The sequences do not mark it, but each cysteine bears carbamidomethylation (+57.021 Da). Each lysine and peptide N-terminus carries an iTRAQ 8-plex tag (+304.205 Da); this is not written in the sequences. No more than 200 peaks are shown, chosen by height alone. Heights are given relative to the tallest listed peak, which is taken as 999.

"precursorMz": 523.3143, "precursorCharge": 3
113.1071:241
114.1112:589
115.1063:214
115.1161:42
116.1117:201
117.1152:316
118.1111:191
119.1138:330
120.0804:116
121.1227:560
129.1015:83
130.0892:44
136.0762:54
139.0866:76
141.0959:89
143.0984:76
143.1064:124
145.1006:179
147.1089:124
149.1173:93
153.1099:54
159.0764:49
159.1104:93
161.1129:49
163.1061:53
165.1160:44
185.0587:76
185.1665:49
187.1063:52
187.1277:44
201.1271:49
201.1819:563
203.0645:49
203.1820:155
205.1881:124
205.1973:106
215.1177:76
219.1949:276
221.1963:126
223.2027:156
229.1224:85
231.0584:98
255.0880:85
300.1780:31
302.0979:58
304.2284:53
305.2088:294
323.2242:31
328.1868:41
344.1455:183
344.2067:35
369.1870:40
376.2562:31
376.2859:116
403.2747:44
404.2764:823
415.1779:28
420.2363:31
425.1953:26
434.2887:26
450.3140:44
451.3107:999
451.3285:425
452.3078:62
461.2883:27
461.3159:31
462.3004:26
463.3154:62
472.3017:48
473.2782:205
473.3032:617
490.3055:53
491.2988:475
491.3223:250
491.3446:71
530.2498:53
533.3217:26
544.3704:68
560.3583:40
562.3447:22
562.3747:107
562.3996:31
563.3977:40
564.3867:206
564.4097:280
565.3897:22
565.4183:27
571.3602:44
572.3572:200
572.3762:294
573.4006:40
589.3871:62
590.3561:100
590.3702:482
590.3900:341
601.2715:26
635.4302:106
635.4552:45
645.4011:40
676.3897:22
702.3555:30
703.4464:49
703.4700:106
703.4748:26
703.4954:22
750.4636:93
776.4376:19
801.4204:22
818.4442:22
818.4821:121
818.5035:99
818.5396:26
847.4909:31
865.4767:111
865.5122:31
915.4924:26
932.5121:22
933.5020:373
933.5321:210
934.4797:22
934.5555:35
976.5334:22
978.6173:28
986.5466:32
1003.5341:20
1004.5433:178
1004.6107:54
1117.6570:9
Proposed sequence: VSVLN(deam)DALK
Confidence: confident, 99%
Theoretical neutral mass: 1566.9442 Da
Mass error: -14.8 ppm
Share of listed intensity explained: 52%
Bonds covered: 8 of 8
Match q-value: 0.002
Precursor neutral mass: 1566.921 Da
Explained peaks:
113.1071  reporter ion
114.1112  reporter ion
115.1063  reporter ion
115.1161  reporter ion
116.1117  reporter ion
117.1152  reporter ion
118.1111  reporter ion
119.1138  reporter ion
121.1227  reporter ion
302.0979  int. N(deam)DA
305.2088  whole tag
328.1868  int. VLN(deam)
344.1455  int. LN(deam)D
376.2859  a1
404.2764  b1
415.1779  int. LN(deam)DA
434.2887  y1-17
451.3107  y1
452.3078  y1+i
463.3154  a2
473.3032  b2-18
491.3223  b2
562.3747  a3
564.4097  y2
565.4183  y2+i
572.3762  b3-18
590.3900  b3
635.4302  y3
703.4700  b4
750.4636  y4
818.4821  b5
847.4909  y5-18
865.4767  y5
915.4924  b6-18
933.5321  b6
986.5466  b7-18
1004.5433  b7
1117.6570  b8

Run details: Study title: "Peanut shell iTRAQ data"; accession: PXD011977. Sample source (organism): Arachis hypogaea. The sample: run type: fraction series; material: shell; extract: high-pH reversed-phase peptide fraction; itraq channels: mixed treatment conditions. Proteolytic enzyme: trypsin. The data come from TripleTOF 5600.